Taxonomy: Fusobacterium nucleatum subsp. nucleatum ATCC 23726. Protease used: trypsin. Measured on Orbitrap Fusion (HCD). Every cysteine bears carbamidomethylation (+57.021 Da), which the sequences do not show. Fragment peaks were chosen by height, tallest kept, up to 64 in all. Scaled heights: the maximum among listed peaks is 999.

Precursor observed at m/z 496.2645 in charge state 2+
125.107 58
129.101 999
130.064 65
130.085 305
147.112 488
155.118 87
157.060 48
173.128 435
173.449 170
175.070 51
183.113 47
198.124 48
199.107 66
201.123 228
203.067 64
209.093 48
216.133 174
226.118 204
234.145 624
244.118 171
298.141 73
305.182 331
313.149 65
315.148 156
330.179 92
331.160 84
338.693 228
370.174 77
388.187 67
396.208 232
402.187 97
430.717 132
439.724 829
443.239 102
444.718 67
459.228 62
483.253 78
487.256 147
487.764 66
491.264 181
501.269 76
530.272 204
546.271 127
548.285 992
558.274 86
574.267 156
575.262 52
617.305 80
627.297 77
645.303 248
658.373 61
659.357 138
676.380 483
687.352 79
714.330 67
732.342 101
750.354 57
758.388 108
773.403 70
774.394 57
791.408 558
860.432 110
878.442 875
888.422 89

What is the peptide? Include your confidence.
LSDKGWASK
Confidence: 0.99

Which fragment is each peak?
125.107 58 none
129.101 999 y1-H2O+
130.064 65 none
130.085 305 y1-NH3+
147.112 488 y1+
155.118 87 none
157.060 48 none
173.128 435 a2+
173.449 170 none
175.070 51 int SD-CO
183.113 47 b2-H2O+
198.124 48 none
199.107 66 none
201.123 228 b2+
203.067 64 int SD
209.093 48 none
216.133 174 y2-H2O+
226.118 204 none
234.145 624 y2+
244.118 171 none
298.141 73 b3-H2O+
305.182 331 y3+
313.149 65 none
315.148 156 int GWA
330.179 92 y6-NH3++
331.160 84 int SDK
338.693 228 y6++
370.174 77 none
388.187 67 int SDKG
396.208 232 y7++
402.187 97 none
430.717 132 y8-H2O++
439.724 829 y8++
443.239 102 int KGWA
444.718 67 none
459.228 62 none
483.253 78 b5-H2O+
487.256 147 p-H2O++
487.764 66 none
491.264 181 y4+
501.269 76 b5+
530.272 204 y5-H2O+
546.271 127 none
548.285 992 y5+
558.274 86 none
574.267 156 none
575.262 52 none
617.305 80 none
627.297 77 none
645.303 248 none
658.373 61 y6-H2O+
659.357 138 y6-NH3+
676.380 483 y6+
687.352 79 b6+
714.330 67 none
732.342 101 none
750.354 57 none
758.388 108 b7+
773.403 70 y7-H2O+
774.394 57 none
791.408 558 y7+
860.432 110 y8-H2O+
878.442 875 y8+
888.422 89 none

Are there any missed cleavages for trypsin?
Missed after K4; count 1.